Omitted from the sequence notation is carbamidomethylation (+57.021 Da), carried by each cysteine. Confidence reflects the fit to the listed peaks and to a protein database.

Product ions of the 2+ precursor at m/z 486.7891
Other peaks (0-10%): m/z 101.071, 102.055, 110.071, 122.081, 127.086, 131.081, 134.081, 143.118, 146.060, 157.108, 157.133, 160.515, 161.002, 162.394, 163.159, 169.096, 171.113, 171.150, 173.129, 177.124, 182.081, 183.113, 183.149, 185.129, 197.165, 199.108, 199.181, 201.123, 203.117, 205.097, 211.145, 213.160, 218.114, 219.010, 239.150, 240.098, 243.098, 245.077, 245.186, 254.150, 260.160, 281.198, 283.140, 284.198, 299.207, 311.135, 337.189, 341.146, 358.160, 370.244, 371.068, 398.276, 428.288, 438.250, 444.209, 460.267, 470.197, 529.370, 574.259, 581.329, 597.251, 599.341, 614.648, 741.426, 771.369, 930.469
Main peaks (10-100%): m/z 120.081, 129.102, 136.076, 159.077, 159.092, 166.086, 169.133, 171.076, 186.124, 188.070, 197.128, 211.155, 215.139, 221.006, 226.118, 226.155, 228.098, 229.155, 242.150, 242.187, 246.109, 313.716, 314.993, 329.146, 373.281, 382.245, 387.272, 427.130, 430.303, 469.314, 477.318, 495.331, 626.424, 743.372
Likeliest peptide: TGSTPVGKLL
ID confidence: 99%
Alternatives: none
Chemical formula: C43H77N11O14
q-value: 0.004
Organism: Caenorhabditis elegans
Precursor neutral mass: 971.564 Da
Order taken from the database: T1-G2
Annotated peaks: 245.186 [y_2], 373.281 [y_3], 430.303 [y_4], 529.370 [y_5], 626.424 [y_6], 313.716 [y_6^2+], 159.077 [b_2], 246.109 [b_3], 444.209 [b_5], 228.098 [b_3-18], 329.146 [b_4-18], 131.081 [a_2], 218.114 [a_3]

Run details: The sample is from Caenorhabditis elegans. Experimental condition: strain: syp-4::ha(ie29); gfp::cosa-1(meIs8); genotype: HA-tagged SYP-4, GFP-tagged COSA-1; material: meiotic nuclei from germline; time: young adult (48 hours after L1); medium: peptone-enriched nematode growth medium with E. coli OP50; treatment: bait: anti-HA antibody (SYP-4::HA); extract: anti-HA immunoprecipitation, in-gel digestion. Proteins were subjected to digestion with chymotrypsin.